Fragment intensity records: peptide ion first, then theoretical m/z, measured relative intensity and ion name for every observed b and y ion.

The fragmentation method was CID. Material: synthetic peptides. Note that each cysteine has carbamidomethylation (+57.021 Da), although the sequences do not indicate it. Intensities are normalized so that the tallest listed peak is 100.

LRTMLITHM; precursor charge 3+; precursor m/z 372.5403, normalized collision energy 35
150.058 | 9 y(1)
186.124 | 1 b(3)^2
194.586 | 1 y(3)^2
251.128 | 19 y(4)^2
251.644 | 19 b(4)^2
270.192 | 7 b(2)
287.117 | 2 y(2)
307.670 | 46 y(5)^2
308.186 | 46 b(5)^2
364.728 | 29 b(6)^2
373.190 | 1 y(6)^2
388.165 | 29 y(3)
415.252 | 1 b(7)^2
423.714 | 2 y(7)^2
501.249 | 100 y(4)
501.765 | 100 y(8)^2
502.281 | 77 b(4)
614.333 | 15 y(5)
615.365 | 22 b(5)
728.449 | 1 b(6)
745.374 | 1 y(6)

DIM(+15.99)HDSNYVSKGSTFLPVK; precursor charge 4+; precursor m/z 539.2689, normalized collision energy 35
172.121 | 1 y(3)^2
229.118 | 4 b(2)
246.181 | 1 y(2)
257.110 | 1 b(4)^2
302.197 | 1 y(5)^2
314.623 | 1 b(5)^2
343.234 | 13 y(3)
355.210 | 1 y(10)^3
358.139 | 2 b(6)^2
376.154 | 1 b(3)
388.233 | 4 y(11)^3
396.237 | 1 y(7)^2
415.161 | 7 b(7)^2
436.196 | 1 b(11)^3
442.587 | 11 y(12)^3
455.203 | 1 b(12)^3
456.318 | 6 y(4)
480.601 | 4 y(13)^3
488.795 | 5 y(9)^2
496.693 | 35 b(8)^2
509.612 | 3 y(14)^3
513.213 | 2 b(4)
517.896 | 2 b(14)^3
532.311 | 50 y(10)^2
546.227 | 2 b(9)^2
547.954 | 1 y(15)^3
566.919 | 1 b(15)^3
581.845 | 100 y(11)^2
589.743 | 1 b(10)^2
593.641 | 2 y(16)^3
603.386 | 4 y(5)
604.614 | 6 b(16)^3
628.240 | 4 b(5)
636.965 | 11 b(17)^3
642.652 | 53 y(17)^3
653.790 | 1 b(11)^2
663.377 | 37 y(12)^2
680.347 | 1 y(18)^3
682.301 | 1 b(12)^2
704.434 | 1 y(6)
715.272 | 4 b(6)
720.398 | 6 y(13)^2
725.817 | 1 b(13)^2
763.914 | 1 y(14)^2
776.341 | 4 b(14)^2
791.466 | 1 y(7)
821.428 | 1 y(15)^2
829.315 | 10 b(7)
848.488 | 2 y(8)
849.875 | 7 b(15)^2
889.957 | 1 y(16)^2
906.417 | 1 b(16)^2
963.475 | 1 y(17)^2
976.583 | 1 y(9)
992.378 | 5 b(8)
1020.017 | 1 y(18)^2
1063.615 | 1 y(10)
1091.446 | 1 b(9)
1306.573 | 1 b(11)

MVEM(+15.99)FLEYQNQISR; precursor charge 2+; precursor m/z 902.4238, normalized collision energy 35
262.151 | 8 y(2)
360.159 | 4 b(3)
375.235 | 18 y(3)
503.294 | 16 y(4)
507.194 | 7 b(4)
519.254 | 8 y(8)^2
617.337 | 68 y(5)
649.330 | 3 y(10)^2
654.263 | 17 b(5)
722.848 | 7 y(11)^2
745.395 | 67 y(6)
767.347 | 38 b(6)
787.369 | 26 y(12)^2
896.389 | 1 b(7)
908.458 | 64 y(7)
1037.501 | 100 y(8)
1059.453 | 36 b(8)
1150.585 | 49 y(9)
1187.511 | 36 b(9)
1297.654 | 24 y(10)
1301.554 | 11 b(10)
1429.613 | 21 b(11)
1444.689 | 8 y(11)
1542.697 | 33 b(12)
1573.732 | 3 y(12)
1629.729 | 9 b(13)
1672.800 | 1 y(13)

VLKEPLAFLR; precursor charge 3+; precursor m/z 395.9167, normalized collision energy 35
144.605 | 1 y(2)^2
171.131 | 1 b(3)^2
175.119 | 2 y(1)
213.160 | 16 b(2)
218.139 | 13 y(3)^2
235.652 | 1 b(4)^2
253.658 | 23 y(4)^2
284.179 | 6 b(5)^2
288.203 | 22 y(2)
310.200 | 1 y(5)^2
340.721 | 61 b(6)^2
341.255 | 61 b(3)
358.726 | 5 y(6)^2
376.239 | 33 b(7)^2
423.248 | 2 y(7)^2
435.271 | 61 y(3)
449.773 | 4 b(8)^2
470.297 | 3 b(4)
487.295 | 87 y(8)^2
506.309 | 100 y(4)
506.315 | 100 b(9)^2
543.837 | 35 y(9)^2
567.350 | 13 b(5)
619.393 | 2 y(5)
680.434 | 15 b(6)
716.445 | 2 y(6)
751.471 | 6 b(7)
845.488 | 2 y(7)

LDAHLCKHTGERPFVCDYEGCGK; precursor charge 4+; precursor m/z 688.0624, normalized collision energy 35
204.134 | 1 y(2)
211.097 | 1 y(4)^2
219.111 | 1 b(4)^2
229.118 | 3 b(2)
280.146 | 1 b(7)^3
300.155 | 1 b(3)
355.668 | 1 b(6)^2
357.150 | 1 y(6)^2
359.515 | 1 b(9)^3
364.165 | 1 y(3)
419.716 | 2 b(7)^2
421.186 | 9 y(4)
437.214 | 6 b(4)
473.570 | 1 b(12)^3
488.245 | 3 b(8)^2
494.679 | 1 y(8)^2
496.552 | 1 y(12)^3
538.769 | 9 b(9)^2
544.213 | 1 y(9)^2
550.229 | 12 y(5)
550.298 | 12 b(5)
554.944 | 1 b(14)^3
558.573 | 2 y(14)^3
567.280 | 1 b(10)^2
587.967 | 4 b(15)^3
592.256 | 1 y(15)^3
631.801 | 100 b(11)^2
637.942 | 41 y(16)^3
641.310 | 4 b(16)^3
666.273 | 3 y(11)^2
679.652 | 66 b(17)^3
680.640 | 2 y(17)^3
709.852 | 1 b(12)^2
710.329 | 6 b(6)
713.292 | 13 y(6)
733.984 | 16 y(18)^3
734.007 | 16 b(18)^3
744.324 | 2 y(12)^2
758.378 | 1 b(13)^2
771.678 | 28 y(19)^3
777.021 | 9 b(19)^3
796.028 | 3 b(20)^3
808.845 | 3 y(13)^2
828.319 | 6 y(7)
831.912 | 2 b(14)^2
837.356 | 29 y(14)^2
838.424 | 27 b(7)
841.044 | 26 y(21)^3
849.372 | 4 b(21)^3
881.446 | 4 b(15)^2
887.880 | 44 y(15)^2
956.409 | 13 y(16)^2
961.462 | 2 b(16)^2
975.483 | 1 b(8)
988.350 | 2 y(8)
1018.975 | 2 b(17)^2
1020.457 | 2 y(17)^2
1076.531 | 1 b(9)
1087.418 | 1 y(9)
1100.472 | 5 y(18)^2
1100.507 | 5 b(18)^2
1133.552 | 1 b(10)
1157.014 | 1 y(19)^2
1165.028 | 2 b(19)^2
1193.539 | 2 b(20)^2
1225.544 | 1 y(20)^2
1234.487 | 1 y(10)
1302.065 | 1 b(22)^2
1318.576 | 1 y(22)^2
1331.539 | 1 y(11)
1418.696 | 1 b(12)
1487.641 | 1 y(12)

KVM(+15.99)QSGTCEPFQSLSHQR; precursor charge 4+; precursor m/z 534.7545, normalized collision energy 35
175.119 | 3 y(1)
188.107 | 1 b(3)^2
214.122 | 1 y(5)^3
220.622 | 1 y(3)^2
228.171 | 4 b(2)
243.133 | 1 y(6)^3
252.136 | 2 b(4)^2
264.138 | 2 y(4)^2
295.652 | 2 b(5)^2
303.178 | 5 y(2)
320.680 | 1 y(5)^2
324.163 | 1 b(6)^2
334.842 | 2 y(8)^3
364.196 | 3 y(6)^2
367.193 | 51 y(9)^3
374.687 | 14 b(7)^2
375.206 | 8 b(3)
410.207 | 2 y(10)^3
428.225 | 8 y(7)^2
440.236 | 9 y(3)
454.702 | 6 b(8)^2
463.551 | 14 y(11)^3
497.233 | 10 y(12)^3
501.759 | 10 y(8)^2
503.265 | 9 b(4)
519.223 | 16 b(9)^2
527.268 | 21 y(4)
545.251 | 1 y(14)^3
550.286 | 100 y(9)^2
567.750 | 2 b(10)^2
590.297 | 5 b(5)
614.807 | 34 y(10)^2
640.353 | 7 y(5)
641.284 | 3 b(11)^2
647.318 | 29 b(6)
669.972 | 1 y(17)^3
694.822 | 24 y(11)^2
727.385 | 9 y(6)
745.346 | 7 y(12)^2
748.366 | 4 b(7)
748.829 | 4 b(13)^2
805.371 | 1 b(14)^2
817.373 | 1 y(14)^2
855.443 | 4 y(7)
881.402 | 1 y(15)^2
908.396 | 1 b(8)
917.417 | 1 b(16)^2
1002.512 | 1 y(8)
1004.454 | 1 y(17)^2
1037.439 | 1 b(9)
1099.564 | 1 y(9)

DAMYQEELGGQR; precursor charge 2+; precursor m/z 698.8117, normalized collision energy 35
303.178 | 6 y(2)
318.112 | 25 b(3)
330.177 | 1 y(6)^2
360.199 | 28 y(3)
417.220 | 100 y(4)
458.728 | 4 y(8)^2
481.175 | 26 b(4)
530.305 | 48 y(5)
540.259 | 39 y(9)^2
605.780 | 78 y(10)^2
609.234 | 27 b(5)
641.298 | 16 y(11)^2
659.347 | 45 y(6)
738.276 | 26 b(6)
788.390 | 83 y(7)
867.319 | 37 b(7)
916.448 | 77 y(8)
980.403 | 78 b(8)
1037.424 | 31 b(9)
1079.512 | 63 y(9)
1094.446 | 7 b(10)
1210.552 | 5 y(10)
1222.505 | 20 b(11)

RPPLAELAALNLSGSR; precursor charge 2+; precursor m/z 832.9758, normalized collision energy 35
254.161 | 11 b(2)
262.151 | 1 y(2)
319.172 | 4 y(3)
351.214 | 1 b(3)
406.204 | 8 y(4)
409.230 | 1 y(8)^2
424.753 | 7 b(8)^2
460.272 | 16 b(9)^2
464.298 | 4 b(4)
501.291 | 2 y(10)^2
516.814 | 8 b(10)^2
519.289 | 12 y(5)
535.335 | 8 b(5)
565.812 | 1 y(11)^2
573.835 | 4 b(11)^2
630.377 | 11 b(12)^2
633.331 | 12 y(6)
657.872 | 1 y(13)^2
664.378 | 61 b(6)
702.404 | 2 b(14)^2
706.399 | 4 y(14)^2
745.920 | 1 b(15)^2
746.416 | 31 y(7)
777.462 | 19 b(7)
817.453 | 34 y(8)
848.499 | 23 b(8)
888.490 | 28 y(9)
919.536 | 40 b(9)
1001.574 | 89 y(10)
1032.620 | 43 b(10)
1130.616 | 19 y(11)
1146.663 | 33 b(11)
1201.654 | 24 y(12)
1259.747 | 26 b(12)
1314.738 | 14 y(13)
1346.779 | 18 b(13)
1403.801 | 9 b(14)
1411.790 | 59 y(14)
1490.833 | 25 b(15)
1508.843 | 100 y(15)

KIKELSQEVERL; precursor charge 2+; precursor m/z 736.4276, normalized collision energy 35
242.186 | 4 b(2)
288.203 | 7 y(2)
350.224 | 1 b(6)^2
370.281 | 6 b(3)
387.211 | 1 y(6)^2
414.253 | 1 b(7)^2
417.246 | 8 y(3)
430.727 | 1 y(7)^2
487.269 | 1 y(8)^2
499.324 | 4 b(4)
516.314 | 17 y(4)
551.791 | 1 y(9)^2
592.830 | 2 b(10)^2
612.408 | 13 b(5)
615.838 | 100 y(10)^2
645.357 | 11 y(5)
670.880 | 85 b(11)^2
672.380 | 58 y(11)^2
699.440 | 7 b(6)
773.415 | 14 y(6)
827.499 | 6 b(7)
860.447 | 56 y(7)
956.541 | 11 b(8)
973.531 | 58 y(8)
1055.609 | 10 b(9)
1102.574 | 63 y(9)
1184.652 | 8 b(10)
1230.669 | 28 y(10)
1343.753 | 7 y(11)

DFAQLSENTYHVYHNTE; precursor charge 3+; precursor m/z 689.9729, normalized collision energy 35
249.108 | 1 y(2)
263.103 | 18 b(2)
332.140 | 1 y(5)^2
334.140 | 10 b(3)
363.151 | 1 y(3)
381.674 | 1 y(6)^2
450.204 | 1 y(7)^2
462.198 | 9 b(4)
500.210 | 2 y(4)
531.736 | 3 y(8)^2
575.282 | 22 b(5)
582.259 | 3 y(9)^2
639.281 | 9 y(10)^2
662.314 | 12 b(6)
663.273 | 7 y(5)
703.323 | 1 b(12)^2
703.802 | 13 y(11)^2
747.318 | 100 y(12)^2
762.342 | 2 y(6)
791.357 | 1 b(7)
803.860 | 94 y(13)^2
853.384 | 3 b(14)^2
867.890 | 53 y(14)^2
899.401 | 1 y(7)
903.408 | 98 y(15)^2
905.400 | 4 b(8)
910.405 | 3 b(15)^2
960.929 | 5 b(16)^2
1006.448 | 1 b(9)
1062.464 | 1 y(8)
1163.512 | 1 y(9)
1169.511 | 1 b(10)
1277.555 | 1 y(10)
1306.570 | 1 b(11)
1406.597 | 1 y(11)

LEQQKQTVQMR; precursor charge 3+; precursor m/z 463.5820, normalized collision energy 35
175.119 | 6 y(1)
217.613 | 2 y(3)^2
243.134 | 33 b(2)
267.147 | 4 y(4)^2
306.159 | 7 y(2)
314.177 | 3 b(5)^2
317.671 | 3 y(5)^2
371.193 | 14 b(3)
378.206 | 11 b(6)^2
381.700 | 6 y(6)^2
428.730 | 22 b(7)^2
434.218 | 66 y(3)
445.747 | 59 y(7)^2
478.264 | 11 b(8)^2
499.251 | 8 b(4)
509.777 | 10 y(8)^2
533.286 | 27 y(4)
573.806 | 100 y(9)^2
607.814 | 4 b(10)^2
627.346 | 13 b(5)
634.334 | 21 y(5)
638.327 | 28 y(10)^2
755.405 | 4 b(6)
762.393 | 7 y(6)
856.452 | 3 b(7)
955.521 | 1 b(8)
1018.546 | 1 y(8)